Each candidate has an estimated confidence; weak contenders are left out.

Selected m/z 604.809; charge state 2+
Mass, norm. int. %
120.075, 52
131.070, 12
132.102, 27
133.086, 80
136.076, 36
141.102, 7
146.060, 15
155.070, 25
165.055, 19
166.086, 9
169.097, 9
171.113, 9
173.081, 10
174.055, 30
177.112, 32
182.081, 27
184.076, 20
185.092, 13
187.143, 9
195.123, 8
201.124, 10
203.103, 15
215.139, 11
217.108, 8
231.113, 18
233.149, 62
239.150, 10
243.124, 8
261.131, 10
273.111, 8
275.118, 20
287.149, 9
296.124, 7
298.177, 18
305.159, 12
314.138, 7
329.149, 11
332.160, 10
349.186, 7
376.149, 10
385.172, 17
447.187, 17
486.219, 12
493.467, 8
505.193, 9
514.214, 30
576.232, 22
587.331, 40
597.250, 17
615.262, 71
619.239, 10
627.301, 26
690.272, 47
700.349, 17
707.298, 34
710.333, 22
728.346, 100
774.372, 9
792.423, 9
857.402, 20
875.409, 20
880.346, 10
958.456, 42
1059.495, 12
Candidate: TPSEAEIFTTL [firm]
Modifications: none; Formula: C54H85N11O20; Calculated mass: 1207.5972 Da; Matched intensity: 39%; Cleavages seen: 6 of 10; Taxon: Homo sapiens; Residues whose order the peaks leave open: T1-A5
Peak assignments:
728.346  b7
615.262  b6
233.149  y2
958.456  b9-H2O
514.214  int. PSEAE
132.102  y1
627.301  int. PSEAEI
710.333  b7-H2O
857.402  b8-H2O
875.409  b8
597.250  b6-H2O
385.172  int. PSEA
700.349  a7
486.219  b5
1059.495  b10-H2O
215.139  y2-H2O
171.113  a2

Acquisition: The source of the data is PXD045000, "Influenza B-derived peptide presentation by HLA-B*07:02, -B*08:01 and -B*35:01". This sample is of Homo sapiens origin. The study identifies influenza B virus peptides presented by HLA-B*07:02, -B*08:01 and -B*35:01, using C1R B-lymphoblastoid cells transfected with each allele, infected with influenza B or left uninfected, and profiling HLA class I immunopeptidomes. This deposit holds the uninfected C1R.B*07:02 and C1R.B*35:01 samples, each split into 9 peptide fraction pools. Experimental condition: strain: C1R.B*35:01; material: B-lymphoblastoid cells; genotype: transfected with HLA-B*35:01; treatment: uninfected; extract: HLA class I peptides immunopurified with W6/32 antibody; fraction: pool 9. Sample preparation did not include digestion with a protease. The experiment used Q Exactive as its mass spectrometer.